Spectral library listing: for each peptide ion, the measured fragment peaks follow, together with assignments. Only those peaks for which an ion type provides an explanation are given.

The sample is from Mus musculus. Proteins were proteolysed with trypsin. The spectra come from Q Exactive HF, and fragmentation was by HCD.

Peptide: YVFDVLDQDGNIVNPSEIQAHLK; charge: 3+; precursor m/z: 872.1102
120.081; 314 [F immonium]
129.102; 159 [y1-H2O+]
130.086; 66 [y1-NH3+]
136.076; 881 [Y immonium]
147.113; 80 [y1+]
185.092; 58 [int. PS]
185.165; 51 [int. VL-CO]
201.124; 126 [int. LD-CO]
213.160; 53 [int. VL]
215.139; 61 [int. EI-CO]
228.134; 58 [int. NI]
229.118; 69 [int. LD]
235.144; 999 [a2+]
243.134; 50 [int. EI]
244.092; 99 [int. DQ]
251.150; 45 [int. HL]
260.198; 73 [y2+]
263.103; 117 [int. FD]
263.139; 441 [b2+]
328.186; 106 [int. DVL]
362.171; 238 [int. VFD]
397.256; 147 [y3+]
468.296; 130 [y4+]
472.203; 45 [int. LDQD]
475.254; 48 [int. FDVL]
511.786; 158 [y9++]
525.232; 161 [b4+]
568.810; 51 [y10++]
596.362; 94 [y5+]
624.307; 72 [b5+]
709.440; 98 [y6+]
737.385; 55 [b6+]
838.473; 67 [y7+]
925.524; 83 [y8+]
1022.564; 517 [y9+]
1119.572; 50 [y10-NH3+]
1136.606; 294 [y10+]
1235.680; 126 [y11+]
Assignment confidence: 0.99

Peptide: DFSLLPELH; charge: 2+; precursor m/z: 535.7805
120.081; 831 [F immonium]
156.077; 500 [y1+]
235.108; 999 [a2+]
251.151; 70 [y2-H2O+]
263.102; 221 [b2+]
269.161; 335 [y2+]
332.124; 333 [b3-H2O+]
340.189; 211 [int. LPE]
350.135; 113 [b3+]
445.207; 76 [b4-H2O+]
453.270; 62 [int. LLPE]
495.256; 517 [y4+]
608.341; 105 [y5+]
Assignment confidence: 0.99